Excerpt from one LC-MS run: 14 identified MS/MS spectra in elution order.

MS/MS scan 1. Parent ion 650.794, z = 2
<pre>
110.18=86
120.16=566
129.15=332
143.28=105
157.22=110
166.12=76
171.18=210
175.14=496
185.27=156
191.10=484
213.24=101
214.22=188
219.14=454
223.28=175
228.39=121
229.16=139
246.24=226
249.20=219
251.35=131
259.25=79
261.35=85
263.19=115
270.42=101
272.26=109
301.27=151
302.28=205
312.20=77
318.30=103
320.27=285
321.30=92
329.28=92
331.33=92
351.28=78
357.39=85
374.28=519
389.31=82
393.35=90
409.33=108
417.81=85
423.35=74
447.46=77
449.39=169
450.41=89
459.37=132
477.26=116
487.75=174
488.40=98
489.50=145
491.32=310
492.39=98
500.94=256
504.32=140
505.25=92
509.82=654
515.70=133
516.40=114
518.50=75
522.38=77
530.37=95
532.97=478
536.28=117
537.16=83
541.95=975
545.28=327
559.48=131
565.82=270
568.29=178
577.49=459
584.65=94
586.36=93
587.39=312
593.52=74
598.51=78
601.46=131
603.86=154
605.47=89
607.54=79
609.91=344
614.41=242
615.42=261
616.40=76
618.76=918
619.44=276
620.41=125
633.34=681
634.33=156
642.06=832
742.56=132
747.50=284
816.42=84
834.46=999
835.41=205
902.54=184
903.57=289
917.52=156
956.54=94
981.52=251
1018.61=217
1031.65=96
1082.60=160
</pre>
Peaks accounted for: 175.14 (y1 +R), 246.24 (y2 +A), 374.28 (y3 +K), 747.50 (y6 +EED), 834.46 (y7 +S), 417.81 (y7++), 981.52 (y8 +M[Oxidation]), 491.32 (y8++), 1082.60 (y9 +T), 541.95 (y9++), 577.49 (y10++ +A), 219.14 (b2 +FA), 320.27 (b3 +T), 229.16 (y2-NH3), 816.42 (y7-H2O), 302.28 (b3-H2O), 536.28 (b5-H2O), 191.10 (a2), 642.06 (parent-H2O++), 835.41 (y7 isotope)
Candidate peptides:
- FATM[Oxidation]SEEDKAR: 99%

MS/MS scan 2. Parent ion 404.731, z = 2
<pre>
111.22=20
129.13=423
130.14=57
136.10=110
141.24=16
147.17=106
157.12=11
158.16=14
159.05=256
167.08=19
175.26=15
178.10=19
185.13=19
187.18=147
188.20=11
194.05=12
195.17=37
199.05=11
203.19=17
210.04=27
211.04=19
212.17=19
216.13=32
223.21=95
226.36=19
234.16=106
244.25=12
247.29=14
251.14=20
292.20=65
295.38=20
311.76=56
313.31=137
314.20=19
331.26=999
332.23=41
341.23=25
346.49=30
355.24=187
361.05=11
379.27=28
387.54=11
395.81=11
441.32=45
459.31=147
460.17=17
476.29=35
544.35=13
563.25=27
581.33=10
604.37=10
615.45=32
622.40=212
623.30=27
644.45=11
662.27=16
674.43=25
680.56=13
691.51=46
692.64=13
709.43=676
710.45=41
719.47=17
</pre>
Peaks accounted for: 147.17 (y1 +K), 234.16 (y2 +S), 331.26 (y3 +P), 459.31 (y4 +K), 622.40 (y5 +Y), 311.76 (y5++), 709.43 (y6 +S), 355.24 (y6++), 187.18 (b2 +VS), 129.13 (y1-H2O), 216.13 (y2-H2O), 313.31 (y3-H2O), 441.32 (y4-H2O), 691.51 (y6-H2O), 159.05 (a2), 136.10 (immonium Y), 460.17 (y4 isotope), 623.30 (y5 isotope), 692.64 (y6-H2O isotope), 710.45 (y6 isotope)
Candidate peptides:
- VSYKPSK: 99%

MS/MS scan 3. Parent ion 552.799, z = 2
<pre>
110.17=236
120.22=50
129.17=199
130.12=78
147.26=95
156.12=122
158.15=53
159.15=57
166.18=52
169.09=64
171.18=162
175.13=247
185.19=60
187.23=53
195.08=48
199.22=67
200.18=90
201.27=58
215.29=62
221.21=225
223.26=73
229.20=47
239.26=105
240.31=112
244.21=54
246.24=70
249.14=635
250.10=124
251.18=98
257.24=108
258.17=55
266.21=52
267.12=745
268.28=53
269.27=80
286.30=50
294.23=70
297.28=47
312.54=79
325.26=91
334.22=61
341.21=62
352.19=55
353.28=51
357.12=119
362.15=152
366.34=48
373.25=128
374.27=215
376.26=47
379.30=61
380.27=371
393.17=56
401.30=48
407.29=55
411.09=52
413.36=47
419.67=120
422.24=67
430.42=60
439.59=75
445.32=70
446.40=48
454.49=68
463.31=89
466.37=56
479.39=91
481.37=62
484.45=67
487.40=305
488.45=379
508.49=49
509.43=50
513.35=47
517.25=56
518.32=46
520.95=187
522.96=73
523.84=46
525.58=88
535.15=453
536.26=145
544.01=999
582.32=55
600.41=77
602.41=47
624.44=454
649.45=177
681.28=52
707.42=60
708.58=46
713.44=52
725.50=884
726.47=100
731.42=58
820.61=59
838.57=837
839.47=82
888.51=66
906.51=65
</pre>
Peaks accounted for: 175.13 (y1 +R), 246.24 (y2 +A), 374.27 (y3 +Q), 487.40 (y4 +I), 624.44 (y5 +H), 725.50 (y6 +T), 838.57 (y7 +L), 488.45 (y8++ +H), 267.12 (b2 +EH), 380.27 (b3 +L), 481.37 (b4 +T), 731.42 (b6 +HI), 158.15 (y1-NH3), 229.20 (y2-NH3), 707.42 (y6-H2O), 820.61 (y7-H2O), 479.39 (y8-H2O++), 249.14 (b2-H2O), 362.15 (b3-H2O), 463.31 (b4-H2O), 600.41 (b5-H2O), 713.44 (b6-H2O), 239.26 (a2), 352.19 (a3), 544.01 (parent-H2O++), 110.17 (immonium H), 726.47 (y6 isotope), 839.47 (y7 isotope)
Candidate peptides:
- EHLTHIQAR: 99%

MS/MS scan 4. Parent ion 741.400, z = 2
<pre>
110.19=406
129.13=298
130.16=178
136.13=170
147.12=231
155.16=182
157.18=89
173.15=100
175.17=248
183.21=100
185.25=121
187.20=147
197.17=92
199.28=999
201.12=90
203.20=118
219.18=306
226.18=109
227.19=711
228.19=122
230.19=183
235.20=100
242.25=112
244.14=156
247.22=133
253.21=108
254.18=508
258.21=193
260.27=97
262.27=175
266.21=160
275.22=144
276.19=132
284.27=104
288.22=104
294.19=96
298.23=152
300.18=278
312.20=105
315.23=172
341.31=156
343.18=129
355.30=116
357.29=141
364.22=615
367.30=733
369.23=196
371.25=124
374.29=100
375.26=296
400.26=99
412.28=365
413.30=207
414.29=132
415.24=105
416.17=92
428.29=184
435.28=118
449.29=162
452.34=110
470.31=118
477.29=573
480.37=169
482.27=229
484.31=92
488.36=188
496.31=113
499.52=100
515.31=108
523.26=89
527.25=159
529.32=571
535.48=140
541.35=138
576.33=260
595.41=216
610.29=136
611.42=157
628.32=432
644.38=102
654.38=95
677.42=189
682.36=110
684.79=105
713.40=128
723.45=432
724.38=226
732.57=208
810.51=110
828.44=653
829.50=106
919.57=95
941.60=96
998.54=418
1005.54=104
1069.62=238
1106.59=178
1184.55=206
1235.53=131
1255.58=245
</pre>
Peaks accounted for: 147.12 (y1 +K), 275.22 (y2 +Q), 412.28 (y3 +H), 527.25 (y4 +D), 628.32 (y5 +T), 828.44 (y7 +SL), 941.60 (y8 +I), 998.54 (y9 +G), 1069.62 (y10 +A), 535.48 (y10++), 1184.55 (y11 +D), 1255.58 (y12 +A), 227.19 (b2 +LL), 298.23 (b3 +A), 413.30 (b4 +D), 484.31 (b5 +A), 541.35 (b6 +G), 654.38 (b7 +I), 129.13 (y1-H2O), 610.29 (y5-H2O), 523.26 (b6-H2O), 723.45 (b8-H2O), 199.28 (a2), 732.57 (parent-H2O++), 110.19 (immonium H), 829.50 (y7 isotope)
Candidate peptides:
- LLADAGISLTDHQK: 99%

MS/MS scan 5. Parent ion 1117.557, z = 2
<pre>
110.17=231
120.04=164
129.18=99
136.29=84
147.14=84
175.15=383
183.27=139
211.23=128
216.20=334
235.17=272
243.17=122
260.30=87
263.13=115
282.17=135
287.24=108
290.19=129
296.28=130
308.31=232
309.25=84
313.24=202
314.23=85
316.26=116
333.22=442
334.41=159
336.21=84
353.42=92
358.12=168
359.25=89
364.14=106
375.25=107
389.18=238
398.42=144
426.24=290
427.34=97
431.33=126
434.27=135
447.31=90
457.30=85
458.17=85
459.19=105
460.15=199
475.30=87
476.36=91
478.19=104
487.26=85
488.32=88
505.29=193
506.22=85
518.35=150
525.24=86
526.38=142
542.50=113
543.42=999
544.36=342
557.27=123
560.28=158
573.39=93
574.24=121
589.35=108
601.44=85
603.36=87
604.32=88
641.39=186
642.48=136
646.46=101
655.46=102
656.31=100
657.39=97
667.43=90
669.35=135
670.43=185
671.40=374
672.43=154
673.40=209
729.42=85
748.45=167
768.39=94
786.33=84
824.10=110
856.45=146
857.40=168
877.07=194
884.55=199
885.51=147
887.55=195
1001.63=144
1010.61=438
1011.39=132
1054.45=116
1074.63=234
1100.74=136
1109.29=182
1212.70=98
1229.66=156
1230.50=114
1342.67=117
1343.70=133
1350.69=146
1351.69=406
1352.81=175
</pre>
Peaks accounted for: 175.15 (y1 +R), 389.18 (y3 +TL), 518.35 (y4 +E), 748.45 (y6 +TE), 1350.69 (y12), 216.20 (b2 +TN), 313.24 (b3 +P), 426.24 (b4 +L), 589.35 (b5 +Y), 884.55 (b8 +TGH), 673.40 (b6-NH3), 729.42 (b7-H2O), 856.45 (a8), 110.17 (immonium H), 120.04 (immonium F), 427.34 (b4 isotope)
Candidate peptides:
- TNPLYTGHPFGTTVTEETLR: 90%

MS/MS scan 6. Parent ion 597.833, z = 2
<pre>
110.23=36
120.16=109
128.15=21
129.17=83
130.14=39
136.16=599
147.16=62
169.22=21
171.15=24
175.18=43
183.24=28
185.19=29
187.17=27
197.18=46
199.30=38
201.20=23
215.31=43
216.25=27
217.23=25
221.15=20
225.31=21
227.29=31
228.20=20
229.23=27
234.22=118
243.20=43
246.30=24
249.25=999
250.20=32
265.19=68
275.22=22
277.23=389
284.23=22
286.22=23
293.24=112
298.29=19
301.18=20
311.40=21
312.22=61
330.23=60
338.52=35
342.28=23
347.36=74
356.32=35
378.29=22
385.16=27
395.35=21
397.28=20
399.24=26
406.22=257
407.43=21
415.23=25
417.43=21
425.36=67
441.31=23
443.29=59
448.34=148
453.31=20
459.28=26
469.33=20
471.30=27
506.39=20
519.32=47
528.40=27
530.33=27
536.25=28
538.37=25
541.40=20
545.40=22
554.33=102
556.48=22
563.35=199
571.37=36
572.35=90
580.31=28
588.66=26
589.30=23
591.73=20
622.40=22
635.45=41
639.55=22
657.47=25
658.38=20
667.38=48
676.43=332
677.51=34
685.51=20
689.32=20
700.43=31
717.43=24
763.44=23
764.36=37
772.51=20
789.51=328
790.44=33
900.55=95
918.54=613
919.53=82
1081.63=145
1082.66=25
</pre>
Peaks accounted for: 147.16 (y1 +K), 234.22 (y2 +S), 347.36 (y3 +I), 448.34 (y4 +T), 563.35 (y5 +D), 676.43 (y6 +I), 789.51 (y7 +I), 918.54 (y8 +E), 1081.63 (y9 +Y), 277.23 (b2 +LY), 406.22 (b3 +E), 519.32 (b4 +I), 129.17 (y1-H2O), 545.40 (y5-H2O), 772.51 (y7-NH3), 900.55 (y8-H2O), 249.25 (a2), 378.29 (a3), 136.16 (immonium Y), 677.51 (y6 isotope), 790.44 (y7 isotope), 919.53 (y8 isotope), 1082.66 (y9 isotope)
Candidate peptides:
- LYEIIDTISK: 99%

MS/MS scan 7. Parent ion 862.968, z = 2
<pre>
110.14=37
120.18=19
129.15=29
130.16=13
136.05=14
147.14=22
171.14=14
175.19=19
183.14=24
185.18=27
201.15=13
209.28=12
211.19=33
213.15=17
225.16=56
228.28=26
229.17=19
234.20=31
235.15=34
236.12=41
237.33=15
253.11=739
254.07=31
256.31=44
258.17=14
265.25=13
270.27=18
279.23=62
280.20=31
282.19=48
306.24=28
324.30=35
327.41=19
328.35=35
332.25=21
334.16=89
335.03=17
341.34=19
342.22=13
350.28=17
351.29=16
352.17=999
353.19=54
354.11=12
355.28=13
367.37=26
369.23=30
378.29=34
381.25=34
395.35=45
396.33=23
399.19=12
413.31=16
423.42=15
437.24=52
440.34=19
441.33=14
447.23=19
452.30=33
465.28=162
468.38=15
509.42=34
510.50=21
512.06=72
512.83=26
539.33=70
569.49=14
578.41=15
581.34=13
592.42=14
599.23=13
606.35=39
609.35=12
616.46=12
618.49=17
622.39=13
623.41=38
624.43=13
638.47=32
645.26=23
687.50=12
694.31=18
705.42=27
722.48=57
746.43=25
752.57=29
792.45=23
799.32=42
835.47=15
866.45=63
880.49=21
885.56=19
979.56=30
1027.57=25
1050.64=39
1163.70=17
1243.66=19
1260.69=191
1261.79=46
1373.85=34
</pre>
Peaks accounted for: 147.14 (y1 +K), 234.20 (y2 +S), 381.25 (y3 +F), 452.30 (y4 +A), 539.33 (y5 +S), 638.47 (y6 +V), 866.45 (y8 +NN), 979.56 (y9 +I), 1050.64 (y10 +A), 1260.69 (y12 +PL), 1373.85 (y13 +I), 253.11 (b2 +DH), 352.17 (b3 +V), 465.28 (b4 +I), 746.43 (b7 +PLA), 129.15 (y1-H2O), 235.15 (b2-H2O), 236.12 (b2-NH3), 334.16 (b3-H2O), 225.16 (a2), 324.30 (a3), 437.24 (a4), 110.14 (immonium H), 353.19 (b3 isotope), 1261.79 (y12 isotope)
Candidate peptides:
- DHVIPLAINNVSAFSK: 99%

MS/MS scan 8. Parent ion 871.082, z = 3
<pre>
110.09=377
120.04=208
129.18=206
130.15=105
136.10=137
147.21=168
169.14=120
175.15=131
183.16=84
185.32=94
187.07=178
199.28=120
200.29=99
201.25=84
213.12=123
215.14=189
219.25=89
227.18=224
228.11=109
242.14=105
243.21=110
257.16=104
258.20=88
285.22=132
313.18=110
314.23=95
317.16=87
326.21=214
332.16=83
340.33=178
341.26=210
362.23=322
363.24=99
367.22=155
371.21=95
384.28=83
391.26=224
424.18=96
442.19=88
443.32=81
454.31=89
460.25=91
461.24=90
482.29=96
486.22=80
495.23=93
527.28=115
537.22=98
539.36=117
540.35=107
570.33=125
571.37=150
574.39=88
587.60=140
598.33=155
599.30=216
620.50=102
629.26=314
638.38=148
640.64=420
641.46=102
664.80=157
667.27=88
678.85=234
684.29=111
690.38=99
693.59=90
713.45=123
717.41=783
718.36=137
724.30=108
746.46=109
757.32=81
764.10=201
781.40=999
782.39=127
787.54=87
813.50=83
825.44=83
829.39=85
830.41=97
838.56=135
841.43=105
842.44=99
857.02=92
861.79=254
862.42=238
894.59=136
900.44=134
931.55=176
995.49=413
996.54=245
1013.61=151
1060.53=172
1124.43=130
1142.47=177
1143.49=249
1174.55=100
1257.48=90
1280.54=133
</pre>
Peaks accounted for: 175.15 (y1 +R), 570.33 (y4 +TM[Oxidation]F), 684.29 (y5 +N), 781.40 (y6 +P), 894.59 (y7 +L), 995.49 (y8 +T), 1124.43 (y9 +E), 242.14 (b2 +[Acetyl]-AK), 371.21 (b3 +E), 486.22 (b4 +D), 713.45 (b6 +NI), 495.23 (b8++ +EM[Oxidation]), 1174.55 (b10 +QG), 638.38 (b11++ +T), 629.26 (b11-H2O++), 120.04 (immonium F), 782.39 (y6 isotope), 996.54 (y8 isotope)
Candidate peptides:
- [Acetyl]-AKEDNIEM[Oxidation]QGTVLETLPNTM[Oxidation]FR: 98%

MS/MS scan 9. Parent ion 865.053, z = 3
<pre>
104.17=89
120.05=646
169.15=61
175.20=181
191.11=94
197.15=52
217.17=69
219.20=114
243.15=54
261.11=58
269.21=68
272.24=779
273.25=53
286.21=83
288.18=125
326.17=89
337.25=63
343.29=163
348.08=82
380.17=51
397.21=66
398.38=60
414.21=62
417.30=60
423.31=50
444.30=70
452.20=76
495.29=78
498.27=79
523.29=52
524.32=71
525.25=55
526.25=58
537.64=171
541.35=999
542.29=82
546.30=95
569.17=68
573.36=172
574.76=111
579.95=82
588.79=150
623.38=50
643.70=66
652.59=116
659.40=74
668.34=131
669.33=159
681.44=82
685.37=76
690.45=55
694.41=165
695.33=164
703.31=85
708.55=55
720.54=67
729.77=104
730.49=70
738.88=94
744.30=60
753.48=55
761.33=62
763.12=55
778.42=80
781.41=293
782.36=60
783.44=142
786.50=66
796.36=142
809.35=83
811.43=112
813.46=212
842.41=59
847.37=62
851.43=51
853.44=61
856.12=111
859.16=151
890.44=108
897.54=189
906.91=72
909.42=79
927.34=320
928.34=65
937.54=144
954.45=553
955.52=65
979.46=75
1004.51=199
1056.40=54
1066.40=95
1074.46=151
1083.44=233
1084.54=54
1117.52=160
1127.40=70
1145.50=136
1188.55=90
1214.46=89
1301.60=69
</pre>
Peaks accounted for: 175.20 (y1 +R), 272.24 (y2 +P), 343.29 (y3 +A), 444.30 (y4 +T), 541.35 (y5 +P), 669.33 (y6 +Q), 783.44 (y7 +N), 897.54 (y8 +N), 954.45 (y9 +G), 1083.44 (y10 +E), 1214.46 (y11 +M), 1301.60 (y12 +S), 337.25 (b3 +[Gln->pyro-Glu]-QPQ), 452.20 (b4 +D), 348.08 (b6++ +KD), 796.36 (b7 +T), 927.34 (b8 +M), 1074.46 (b9 +F), 1145.50 (b10 +A), 573.36 (b10++), 690.45 (b12++ +FS), 326.17 (y3-NH3), 523.29 (y5-H2O), 524.32 (y5-NH3), 937.54 (y9-NH3), 890.44 (y16-H2O++), 191.11 (b2-H2O), 778.42 (b7-H2O), 909.42 (b8-H2O), 1056.40 (b9-H2O), 681.44 (b12-H2O++), 811.43 (b14-H2O++), 859.16 (parent-H2O+++), 104.17 (immonium M), 120.05 (immonium F), 542.29 (y5 isotope), 928.34 (b8 isotope), 955.52 (y9 isotope), 1084.54 (y10 isotope)
Candidate peptides:
- [Gln->pyro-Glu]-QPQDKDTMFAFSMEGNNQPTAPR: 99%

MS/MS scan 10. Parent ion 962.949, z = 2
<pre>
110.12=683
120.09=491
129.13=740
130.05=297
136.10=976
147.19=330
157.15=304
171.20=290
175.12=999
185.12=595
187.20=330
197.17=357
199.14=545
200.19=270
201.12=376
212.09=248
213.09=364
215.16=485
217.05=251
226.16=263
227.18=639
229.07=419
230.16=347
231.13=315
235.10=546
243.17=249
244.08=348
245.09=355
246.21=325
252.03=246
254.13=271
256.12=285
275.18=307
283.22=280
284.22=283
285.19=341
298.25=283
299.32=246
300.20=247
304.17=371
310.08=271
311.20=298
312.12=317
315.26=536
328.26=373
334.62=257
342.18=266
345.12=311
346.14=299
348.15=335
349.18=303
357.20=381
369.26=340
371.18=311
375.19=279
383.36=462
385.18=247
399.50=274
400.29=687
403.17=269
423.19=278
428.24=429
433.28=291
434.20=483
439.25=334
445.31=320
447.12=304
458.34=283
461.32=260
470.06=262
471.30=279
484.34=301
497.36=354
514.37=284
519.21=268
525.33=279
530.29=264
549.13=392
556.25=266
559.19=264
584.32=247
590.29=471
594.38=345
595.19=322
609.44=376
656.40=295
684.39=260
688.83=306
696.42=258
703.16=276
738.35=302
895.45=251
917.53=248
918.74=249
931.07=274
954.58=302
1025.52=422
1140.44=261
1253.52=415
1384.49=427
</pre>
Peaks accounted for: 175.12 (y1 +R), 434.20 (y3 +QM), 549.13 (y4 +D), 1025.52 (y8), 1140.44 (y9 +D), 1253.52 (y10 +L), 1384.49 (y11 +M), 129.13 (b2 +AG), 315.26 (b4 +AD), 428.24 (b5 +I), 157.15 (y1-H2O), 120.09 (immonium F)
Candidate peptides:
- AGADIIMLDNFNTDQMR: 90%

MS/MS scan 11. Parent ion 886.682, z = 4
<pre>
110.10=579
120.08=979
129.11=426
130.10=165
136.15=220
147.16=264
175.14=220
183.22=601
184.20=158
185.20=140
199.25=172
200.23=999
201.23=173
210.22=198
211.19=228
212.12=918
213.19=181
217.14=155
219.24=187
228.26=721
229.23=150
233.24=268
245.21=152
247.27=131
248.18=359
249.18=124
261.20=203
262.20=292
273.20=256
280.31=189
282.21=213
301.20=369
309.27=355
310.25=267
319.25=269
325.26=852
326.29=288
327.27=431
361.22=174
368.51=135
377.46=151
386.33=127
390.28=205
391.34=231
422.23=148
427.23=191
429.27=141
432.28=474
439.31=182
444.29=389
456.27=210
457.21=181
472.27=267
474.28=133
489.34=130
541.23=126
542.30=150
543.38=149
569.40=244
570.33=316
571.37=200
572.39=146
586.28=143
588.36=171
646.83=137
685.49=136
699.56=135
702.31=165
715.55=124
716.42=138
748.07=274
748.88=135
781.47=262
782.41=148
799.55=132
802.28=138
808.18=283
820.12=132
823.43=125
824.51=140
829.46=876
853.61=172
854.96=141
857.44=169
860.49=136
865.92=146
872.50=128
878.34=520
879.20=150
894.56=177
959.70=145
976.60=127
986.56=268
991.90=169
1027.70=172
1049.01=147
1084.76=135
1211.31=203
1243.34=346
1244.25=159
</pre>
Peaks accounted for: 147.16 (y1 +K), 248.18 (y2 +T), 319.25 (y3 +A), 432.28 (y4 +I), 781.47 (y7 +YAD), 853.61 (y15++), 1243.34 (y21++), 829.46 (y21+++), 878.34 (y22+++ +F), 228.26 (b2 +QV), 327.27 (b3 +V), 474.28 (b4 +F), 588.36 (b5 +N), 685.49 (b6 +P), 799.55 (b7 +N), 129.11 (y1-H2O), 301.20 (y3-H2O), 210.22 (b2-H2O), 211.19 (b2-NH3), 309.27 (b3-H2O), 570.33 (b5-H2O), 894.56 (b8-H2O), 200.23 (a2), 120.08 (immonium F), 136.15 (immonium Y)
Candidate peptides:
- QVVFNPNLFPYENM[Oxidation]EGKIDRPEEYADIATK: 99%

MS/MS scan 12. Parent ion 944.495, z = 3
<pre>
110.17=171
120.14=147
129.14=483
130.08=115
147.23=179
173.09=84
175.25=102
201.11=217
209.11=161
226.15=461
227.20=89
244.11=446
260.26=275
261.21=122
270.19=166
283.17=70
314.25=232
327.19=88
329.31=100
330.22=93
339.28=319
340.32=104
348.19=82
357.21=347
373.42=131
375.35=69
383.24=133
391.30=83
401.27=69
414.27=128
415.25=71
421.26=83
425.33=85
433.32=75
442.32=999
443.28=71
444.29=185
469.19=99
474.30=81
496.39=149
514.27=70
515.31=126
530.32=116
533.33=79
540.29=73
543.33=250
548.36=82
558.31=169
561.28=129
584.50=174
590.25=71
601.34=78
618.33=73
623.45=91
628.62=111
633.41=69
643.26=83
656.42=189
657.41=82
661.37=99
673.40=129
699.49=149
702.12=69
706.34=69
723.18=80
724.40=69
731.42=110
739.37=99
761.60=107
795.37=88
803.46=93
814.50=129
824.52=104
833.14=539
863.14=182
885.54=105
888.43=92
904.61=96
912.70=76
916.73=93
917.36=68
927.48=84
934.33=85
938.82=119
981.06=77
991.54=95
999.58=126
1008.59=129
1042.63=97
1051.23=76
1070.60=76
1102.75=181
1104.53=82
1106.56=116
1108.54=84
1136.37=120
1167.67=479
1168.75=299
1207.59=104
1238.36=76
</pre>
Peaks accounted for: 147.23 (y1 +K), 260.26 (y2 +L), 373.42 (y3 +L), 444.29 (y4 +A), 515.31 (y5 +A), 699.49 (y7 +AL), 814.50 (y8 +D), 885.54 (y9 +A), 999.58 (y10 +N), 1070.60 (y11 +A), 1167.67 (y12 +P), 584.50 (y12++), 863.14 (y17++), 912.70 (y18++ +V), 1051.23 (y20++ +YN), 1136.37 (y22++ +GI), 1238.36 (y24++ +GF), 244.11 (b2 +DK), 357.21 (b3 +L), 414.27 (b4 +G), 561.28 (b5 +F), 618.33 (b6 +G), 731.42 (b7 +I), 1008.59 (b9 +YN), 702.12 (b13++), 833.14 (b15++ +FD), 1102.75 (b21++), 129.14 (y1-H2O), 226.15 (b2-H2O), 339.28 (b3-H2O), 543.33 (b5-H2O), 601.34 (b6-NH3), 329.31 (a3), 533.33 (a5), 590.25 (a6), 673.40 (b12++ or b19+++), 938.82 (parent-H2O+++), 110.17 (immonium H), 120.14 (immonium F), 1168.75 (y12 isotope)
Candidate peptides:
- DKLGFGIYNVHTGFDPANADALAALLK: 99%

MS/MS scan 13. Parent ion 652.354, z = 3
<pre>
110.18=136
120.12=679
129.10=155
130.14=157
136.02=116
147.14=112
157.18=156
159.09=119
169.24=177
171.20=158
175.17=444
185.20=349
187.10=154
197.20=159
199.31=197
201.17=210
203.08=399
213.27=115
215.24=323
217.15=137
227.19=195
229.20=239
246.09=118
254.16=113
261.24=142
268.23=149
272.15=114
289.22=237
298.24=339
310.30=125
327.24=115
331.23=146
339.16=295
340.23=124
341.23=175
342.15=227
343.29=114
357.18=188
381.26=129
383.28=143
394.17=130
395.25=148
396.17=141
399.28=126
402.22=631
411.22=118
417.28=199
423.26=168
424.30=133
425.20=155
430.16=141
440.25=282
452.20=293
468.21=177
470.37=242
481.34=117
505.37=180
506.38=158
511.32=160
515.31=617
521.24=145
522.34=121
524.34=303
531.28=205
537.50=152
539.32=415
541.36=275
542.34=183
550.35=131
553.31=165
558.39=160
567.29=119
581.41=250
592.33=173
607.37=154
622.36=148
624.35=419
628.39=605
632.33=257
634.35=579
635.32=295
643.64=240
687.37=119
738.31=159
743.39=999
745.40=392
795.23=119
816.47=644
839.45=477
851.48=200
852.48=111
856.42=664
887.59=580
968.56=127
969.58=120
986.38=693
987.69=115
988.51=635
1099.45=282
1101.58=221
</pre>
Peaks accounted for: 175.17 (y1 +R), 289.22 (y2 +N), 402.22 (y3 +I), 515.31 (y4 +L), 628.39 (y5 +L), 743.39 (y6 +D), 856.42 (y7 +L), 395.25 (b4), 452.20 (b5 +G), 986.38 (b9), 1099.45 (b10 +L), 272.15 (y2-NH3), 553.31 (a6), 839.45 (b8 or y7-NH3), 120.12 (immonium F)
Candidate peptides:
- TPPVGEEEFLLDLLINR: 99%

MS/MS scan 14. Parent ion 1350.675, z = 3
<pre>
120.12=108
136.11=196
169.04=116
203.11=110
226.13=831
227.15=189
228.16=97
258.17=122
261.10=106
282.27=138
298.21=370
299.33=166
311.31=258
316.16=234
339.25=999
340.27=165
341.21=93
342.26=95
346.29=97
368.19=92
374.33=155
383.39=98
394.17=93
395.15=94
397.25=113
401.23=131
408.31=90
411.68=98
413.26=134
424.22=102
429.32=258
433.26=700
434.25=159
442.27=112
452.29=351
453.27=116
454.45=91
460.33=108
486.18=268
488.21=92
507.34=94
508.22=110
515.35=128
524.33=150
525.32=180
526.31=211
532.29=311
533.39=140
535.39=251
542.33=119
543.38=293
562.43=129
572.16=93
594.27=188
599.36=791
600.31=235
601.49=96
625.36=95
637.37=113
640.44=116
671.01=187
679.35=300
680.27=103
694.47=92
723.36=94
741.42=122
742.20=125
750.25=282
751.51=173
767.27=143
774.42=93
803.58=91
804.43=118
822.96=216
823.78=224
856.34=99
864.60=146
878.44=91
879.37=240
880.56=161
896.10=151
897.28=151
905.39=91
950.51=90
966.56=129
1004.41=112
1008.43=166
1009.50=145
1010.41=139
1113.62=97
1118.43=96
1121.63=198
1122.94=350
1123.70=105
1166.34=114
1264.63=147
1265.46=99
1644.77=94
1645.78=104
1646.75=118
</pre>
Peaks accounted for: 346.29 (y3 +AQK), 433.26 (y4 +S), 532.29 (y5 +V), 679.35 (y6 +F), 750.25 (y7 +A), 879.37 (y8 +E), 1008.43 (y9 +E), 1121.63 (y10 +L), 1645.78 (y15), 1122.94 (y20++), 203.11 (b2 +TT), 316.16 (b3 +L), 429.32 (b4 +L), 543.38 (b5 +N), 640.44 (b6 +P), 803.58 (b7 +Y), 950.51 (b8 +F), 258.17 (y2-NH3), 298.21 (b3-H2O), 525.32 (b5-H2O), 526.31 (b5-NH3), 515.35 (y5-NH3 or a5), 120.12 (immonium F), 136.11 (immonium Y), 434.25 (y4 isotope), 533.39 (y5 isotope), 680.27 (y6 isotope), 880.56 (y8 isotope), 1646.75 (y15 isotope)
Candidate peptides:
- TTLLNPYFGEFGGM[Oxidation]YVPQILM[Oxidation]PALSRLEEAFVSAQK: 90%

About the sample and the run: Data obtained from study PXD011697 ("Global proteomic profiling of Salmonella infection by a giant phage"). Cells pelleted, boiled in SDS buffer, separated on 12% SDS-PAGE, each lane cut into six slices, reduced (TCEP), alkylated (iodoacetamide), trypsin digested in gel; HPLC-ESI-MS/MS on Orbitrap Fusion Lumos. The sample: organism: Salmonella enterica serovar Typhimurium; material: cells; medium: M9CA medium with glucose. Protease used: trypsin. Instrument for these spectra: Orbitrap Fusion Lumos. Fragment masses are of low resolution, good to about 0.5 m/z.